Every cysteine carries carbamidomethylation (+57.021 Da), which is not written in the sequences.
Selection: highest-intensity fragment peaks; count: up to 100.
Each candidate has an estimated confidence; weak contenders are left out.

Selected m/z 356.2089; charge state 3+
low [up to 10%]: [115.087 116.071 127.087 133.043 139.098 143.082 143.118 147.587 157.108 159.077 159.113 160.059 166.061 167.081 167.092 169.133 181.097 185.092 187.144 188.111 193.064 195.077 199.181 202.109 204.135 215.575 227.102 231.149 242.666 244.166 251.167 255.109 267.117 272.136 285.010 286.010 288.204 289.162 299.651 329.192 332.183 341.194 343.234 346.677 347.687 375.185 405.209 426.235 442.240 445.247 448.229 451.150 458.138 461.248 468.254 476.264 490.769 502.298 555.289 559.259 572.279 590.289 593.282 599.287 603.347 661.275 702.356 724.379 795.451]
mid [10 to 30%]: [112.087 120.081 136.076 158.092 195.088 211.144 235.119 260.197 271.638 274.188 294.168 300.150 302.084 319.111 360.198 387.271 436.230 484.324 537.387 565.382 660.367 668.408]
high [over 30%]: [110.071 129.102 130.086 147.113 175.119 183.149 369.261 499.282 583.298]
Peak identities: 175.119 = y1 +R, 288.204 = y2 +I, 387.271 = y3 +V, 502.298 = y4 +D, 603.347 = y5 +T, 660.367 = y6 +G, 294.168 = b2 +RH, 147.587 = b2^2, 157.108 = y1-H2O, 158.092 = y1-NH3, 369.261 = y3-H2O, 110.071 = immonium H, 112.087 = immonium R-NH3
Putative IDs:
- RHIGTDVIR [90%]
Modifications: none; Calculated monoisotopic mass: 1065.6043 Da; Explained intensity: 18%; Cleavages seen: 7 of 8; From protein: Hydrogenase expression/formation protein HypE (hypE, A0A857DH70); Position in protein: 149-157; Protein's organism: Dehalobacter restrictus; Peptide ends: one end was not made by the enzyme; Residues whose order the peaks leave open: R1-H2

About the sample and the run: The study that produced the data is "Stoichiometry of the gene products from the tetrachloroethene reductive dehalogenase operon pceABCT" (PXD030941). The sample was sourced from Dehalobacter restrictus. enzyme=trypsin. Fragmentation was carried out by HCD, with Orbitrap Exploris 480 as the instrument.